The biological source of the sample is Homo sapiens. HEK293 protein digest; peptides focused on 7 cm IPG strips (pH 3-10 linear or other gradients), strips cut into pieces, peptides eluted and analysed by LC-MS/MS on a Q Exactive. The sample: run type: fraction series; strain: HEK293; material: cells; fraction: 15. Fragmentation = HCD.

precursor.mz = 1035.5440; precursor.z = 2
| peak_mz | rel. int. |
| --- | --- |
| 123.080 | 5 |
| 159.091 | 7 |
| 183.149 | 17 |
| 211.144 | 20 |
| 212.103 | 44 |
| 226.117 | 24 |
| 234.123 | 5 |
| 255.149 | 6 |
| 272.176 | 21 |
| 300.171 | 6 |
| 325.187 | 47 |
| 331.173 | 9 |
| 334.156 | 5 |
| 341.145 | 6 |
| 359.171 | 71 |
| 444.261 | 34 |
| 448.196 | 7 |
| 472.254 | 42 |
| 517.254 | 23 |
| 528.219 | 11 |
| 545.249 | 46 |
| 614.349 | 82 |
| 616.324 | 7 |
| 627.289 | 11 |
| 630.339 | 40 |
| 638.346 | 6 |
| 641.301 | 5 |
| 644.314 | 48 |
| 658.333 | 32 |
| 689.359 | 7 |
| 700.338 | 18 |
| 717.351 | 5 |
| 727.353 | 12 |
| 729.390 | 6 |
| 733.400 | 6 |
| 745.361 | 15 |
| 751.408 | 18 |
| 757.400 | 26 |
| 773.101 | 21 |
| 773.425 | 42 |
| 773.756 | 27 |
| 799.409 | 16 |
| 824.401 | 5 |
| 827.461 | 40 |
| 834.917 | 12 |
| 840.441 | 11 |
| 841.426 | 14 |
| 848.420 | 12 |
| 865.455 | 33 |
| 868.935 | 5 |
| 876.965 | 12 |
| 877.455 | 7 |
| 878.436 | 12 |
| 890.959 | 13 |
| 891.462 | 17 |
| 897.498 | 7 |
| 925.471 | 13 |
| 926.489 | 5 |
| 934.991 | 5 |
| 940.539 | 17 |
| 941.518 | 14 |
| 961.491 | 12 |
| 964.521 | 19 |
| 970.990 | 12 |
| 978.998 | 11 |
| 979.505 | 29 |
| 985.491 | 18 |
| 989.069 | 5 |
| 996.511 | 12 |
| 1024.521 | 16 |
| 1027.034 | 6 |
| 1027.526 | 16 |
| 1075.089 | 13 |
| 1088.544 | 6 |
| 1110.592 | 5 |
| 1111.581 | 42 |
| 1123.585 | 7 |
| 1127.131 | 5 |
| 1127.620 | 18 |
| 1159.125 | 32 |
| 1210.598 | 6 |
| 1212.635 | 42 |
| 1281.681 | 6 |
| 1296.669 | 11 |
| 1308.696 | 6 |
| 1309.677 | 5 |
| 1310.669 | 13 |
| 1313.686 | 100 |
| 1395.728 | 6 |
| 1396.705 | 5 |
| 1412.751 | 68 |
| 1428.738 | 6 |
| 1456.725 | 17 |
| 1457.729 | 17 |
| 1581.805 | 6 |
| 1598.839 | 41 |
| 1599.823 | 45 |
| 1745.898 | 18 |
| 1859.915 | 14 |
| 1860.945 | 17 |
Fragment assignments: 614.35 y6 | 751.41 y7 | 865.46 y8 | 964.52 y9 | 1111.58 y10 | 1212.64 y11 | 1313.69 y12 | 1412.75 y13 | 1598.84 y14 | 1745.90 y15 | 979.00 y17²⁺ | 211.14 b2 | 325.19 b3 | 472.25 b4 | 658.33 b5 | 757.40 b6 | 1456.73 b12 | 841.43 b14²⁺ | 890.96 b15²⁺ | 733.40 y7-H2O | 848.42 y8-NH3 | 1296.67 y12-NH3 | 1395.73 y13-NH3 | 1581.81 y14-NH3 | 641.30 b5-NH3 | 840.44 b7-H2O | 1088.54 b9-H2O | 925.47 b16-H2O²⁺ | 961.49 b17-NH3²⁺ | 183.15 a2 | 444.26 a4 | 630.34 a5 | 1428.74 a12 | 1027.03 p-NH3²⁺ | 212.10 int. PN | 226.12 int. PQ | 334.16 int. FW | 359.17 int. PNF | 448.20 int. NFW | 545.25 int. PNFW | 644.31 int. PNFWV | 745.36 int. PNFWVT | 159.09 imm. W | 891.46 b15²⁺ 13C | 1457.73 b12 13C
First choice: IPNFWVTTFVNHPQVSAL
Reliability: 99%
Mods: none
Formula: C99H144N24O25
Monoisotopic mass: 2069.0734 Da
Error: +0.0 ppm
From protein: Protein SET (SET, Q01105)
Protein positions: 91-108
Organism: Homo sapiens